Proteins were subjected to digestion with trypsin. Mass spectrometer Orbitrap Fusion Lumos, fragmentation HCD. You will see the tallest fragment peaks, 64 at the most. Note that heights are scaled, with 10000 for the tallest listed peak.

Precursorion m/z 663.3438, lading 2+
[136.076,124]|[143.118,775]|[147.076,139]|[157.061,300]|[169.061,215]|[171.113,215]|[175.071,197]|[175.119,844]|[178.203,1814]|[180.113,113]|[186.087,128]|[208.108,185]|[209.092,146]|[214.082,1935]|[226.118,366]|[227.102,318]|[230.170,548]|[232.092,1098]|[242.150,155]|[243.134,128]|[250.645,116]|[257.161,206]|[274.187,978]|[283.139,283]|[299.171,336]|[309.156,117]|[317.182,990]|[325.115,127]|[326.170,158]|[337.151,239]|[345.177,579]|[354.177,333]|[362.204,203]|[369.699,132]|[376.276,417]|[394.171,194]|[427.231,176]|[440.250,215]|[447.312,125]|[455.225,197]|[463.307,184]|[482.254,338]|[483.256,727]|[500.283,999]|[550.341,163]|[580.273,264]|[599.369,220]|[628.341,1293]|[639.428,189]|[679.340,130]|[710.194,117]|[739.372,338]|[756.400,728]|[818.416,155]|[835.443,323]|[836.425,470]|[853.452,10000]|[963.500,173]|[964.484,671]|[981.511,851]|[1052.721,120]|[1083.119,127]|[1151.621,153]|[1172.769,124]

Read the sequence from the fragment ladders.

From precursor m/z 663.3438 and charge 2+, the neutral mass comes to 1324.673 Da.

From the C-terminus, the y series, with water plus one proton (19.018) as its origin:
y1 175.119: +156.101 = R
y2 274.187: +99.068 = V
y4 500.283: +226.096 = a gap that fits E + P (order open)
y 628.341: +128.058 = a gap that fits Q, or A + G (order open)
y 756.400: +128.059 = Q
y 853.452: +97.052 = P
y 981.511: +128.059 = Q
y 1151.621: +170.110 = a gap that fits A + V, or G + L/I (order open)
MH+ exceeds the last y ion by 174.06, corresponding to perhaps S + S

The b-ion series, read from the N-terminus, with a start of 1.007 (one proton):
b2 175.071: +174.064 = perhaps S + S
b3 232.092: +57.021 = G
b4 345.177: +113.085 = L/I

What the steps support is <174.064>GLQPQ<128.058><226.096>VR; they leave the rest open. L = Leu or Ile.

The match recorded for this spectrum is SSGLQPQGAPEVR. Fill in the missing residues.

174.064 = SS (calculated 174.064)
128.058 = GA (calculated 128.059)
226.096 = PE (calculated 226.095)
Calculated mass 1324.674 Da; observed 1324.673 Da.

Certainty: 0.99
Interpreted peaks:
ion	m/z
y1+	175.119
y2+	274.187
y4+	500.283
y6+	628.341
y7+	756.400
y8+	853.452
y8++	427.231
y9+	981.511
y11+	1151.621
b2+	175.071
b3+	232.092
b4+	345.177
y2-NH3+	257.161
y4-NH3+	483.256
y7-NH3+	739.372
y7-H2O++	369.699
y8-H2O+	835.443
y8-NH3+	836.425
y9-H2O+	963.500
y9-NH3+	964.484
y9-H2O++	482.254
b2-H2O+	157.061
b3-H2O+	214.082
b5-H2O+	455.225
a2+	147.076
a4+	317.182
int(GL-CO)	143.118
int(GL)	171.113
int(QG)	186.087
int(PE-H2O)	209.092
int(QP)	226.118
int(PE)	227.102
int(LQ)	242.150
int(PQG)	283.139
int(GLQ)	299.171
int(PEV)	326.170
int(QPQ)	354.177
int(PQGAPE)	580.273